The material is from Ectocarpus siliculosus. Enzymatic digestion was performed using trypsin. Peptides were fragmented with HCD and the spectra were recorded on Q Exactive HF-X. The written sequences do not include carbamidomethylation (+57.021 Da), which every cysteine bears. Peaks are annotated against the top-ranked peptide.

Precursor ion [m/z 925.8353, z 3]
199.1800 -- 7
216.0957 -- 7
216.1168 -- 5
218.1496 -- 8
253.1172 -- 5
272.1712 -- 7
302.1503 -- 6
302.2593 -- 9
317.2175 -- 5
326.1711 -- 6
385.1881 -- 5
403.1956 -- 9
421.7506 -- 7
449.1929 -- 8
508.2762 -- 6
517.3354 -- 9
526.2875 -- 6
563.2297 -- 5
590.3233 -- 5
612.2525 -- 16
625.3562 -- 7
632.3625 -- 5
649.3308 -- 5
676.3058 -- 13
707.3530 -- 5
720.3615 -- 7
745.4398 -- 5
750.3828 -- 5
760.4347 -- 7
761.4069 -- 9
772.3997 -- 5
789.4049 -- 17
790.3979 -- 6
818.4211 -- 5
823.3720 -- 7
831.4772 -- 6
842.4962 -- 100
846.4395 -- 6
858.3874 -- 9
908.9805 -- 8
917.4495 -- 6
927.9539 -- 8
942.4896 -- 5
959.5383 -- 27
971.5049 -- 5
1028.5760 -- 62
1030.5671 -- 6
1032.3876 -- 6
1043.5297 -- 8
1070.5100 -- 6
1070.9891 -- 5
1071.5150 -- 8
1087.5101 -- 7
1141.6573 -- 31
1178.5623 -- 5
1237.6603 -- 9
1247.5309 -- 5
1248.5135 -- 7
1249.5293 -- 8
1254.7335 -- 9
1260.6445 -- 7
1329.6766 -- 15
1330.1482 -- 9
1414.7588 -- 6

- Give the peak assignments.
  218.1496 -> y2 +AK; 317.2175 -> y3 +V; 517.3354 -> y5 +SI; 632.3625 -> y6 +D; 745.4398 -> y7 +L; 842.4962 -> y8 +P; 421.7506 -> y8^2+; 1028.5760 -> y9 +W; 1141.6573 -> y10 +L; 1254.7335 -> y11 +I; 1414.7588 -> y12 +C; 908.9805 -> y16^2+; 590.3233 -> b5; 760.4347 -> b7 +GL; 831.4772 -> b8 +A; 959.5383 -> b9 +Q; 942.4896 -> b9-17; 302.1503 -> int(PGF); 326.1711 -> int(PLD); 403.1956 -> int(PGFT); 526.2875 -> int(PLDSI); 563.2297 -> int(PGFTC); 625.3562 -> int(PLDSIV); 676.3058 -> int(PGFTCI)

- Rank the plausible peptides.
  LGKYQGLAQPGFTCILWPLDSIVAK, almost certain

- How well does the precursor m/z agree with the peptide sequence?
  The expected m/z is 925.8349, making the error +0.4 ppm.

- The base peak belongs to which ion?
  At m/z 842.4962 the ion is y8, which denotes the last 8 residues (PLDSIVAK), charge 1+.

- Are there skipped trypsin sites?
  The missed-cleavage count is 1, with no cut after K3.